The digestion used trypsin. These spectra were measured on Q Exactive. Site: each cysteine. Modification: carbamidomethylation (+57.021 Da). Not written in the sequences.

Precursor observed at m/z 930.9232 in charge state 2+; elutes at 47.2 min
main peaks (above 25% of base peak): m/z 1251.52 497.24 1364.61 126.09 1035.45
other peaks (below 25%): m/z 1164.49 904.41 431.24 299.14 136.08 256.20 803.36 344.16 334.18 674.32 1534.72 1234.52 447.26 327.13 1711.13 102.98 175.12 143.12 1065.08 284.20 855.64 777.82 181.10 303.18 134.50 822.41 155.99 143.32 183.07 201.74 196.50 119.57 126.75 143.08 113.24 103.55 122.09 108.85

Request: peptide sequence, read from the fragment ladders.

The precursor has m/z 930.9232 and charge 2+, which gives a neutral mass of 1859.832 Da.

y series (read from the C-terminus; start 19.018, water plus a proton):
y1 175.12: +156.10 = R
y2 303.18: +128.06 = Q
y3 431.24: +128.06 = Q
y5 674.32: +243.08 = possibly D + Q, or E + N
y6 803.36: +129.04 = E
y7 904.41: +101.05 = T
y8 1035.45: +131.04 = M
y9 1164.49: +129.04 = E
y10 1251.52: +87.03 = S
y11 1364.61: +113.09 = L/I
y? 1534.72: +170.11 = possibly A + V, or G + L/I
Step from the final y ion to the whole peptide (MH+): 326.12 = a mass that would fit Y + Y

Series: b; read from: N-terminus; start: a proton (1.007):
b2 327.13: +326.12 = a mass that would fit Y + Y
b? 497.24: +170.11 = possibly A + V, or G + L/I

Partial sequence: [326.12 Da][170.11 Da]LSEMTE[243.08 Da]QQR. L stands for leucine or isoleucine, which have the same mass.

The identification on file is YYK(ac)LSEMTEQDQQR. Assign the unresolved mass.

The gap of 326.12 is YY, calculated 326.127.
The gap of 170.11 is K(ac), calculated 170.106.
The gap of 243.08 is QD, calculated 243.086.
The whole peptide comes to 1859.836 Da, against 1859.832 measured.

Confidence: near certain, 99%
Fragment annotation: y1 at 175.12, y2 at 303.18, y3 at 431.24, y5 at 674.32, y6 at 803.36, y7 at 904.41, y8 at 1035.45, y9 at 1164.49, y10 at 1251.52, y11 at 1364.61, y12 at 1534.72, b2 at 327.13, b3 at 497.24, a2 at 299.14, internal K(ac)L-CO at 256.20, internal K(ac)L at 284.20, internal YK(ac) at 334.18, internal YK(ac)L at 447.26, K(ac)-NH3 immonium at 126.09, Y immonium at 136.08, K(ac) immonium at 143.12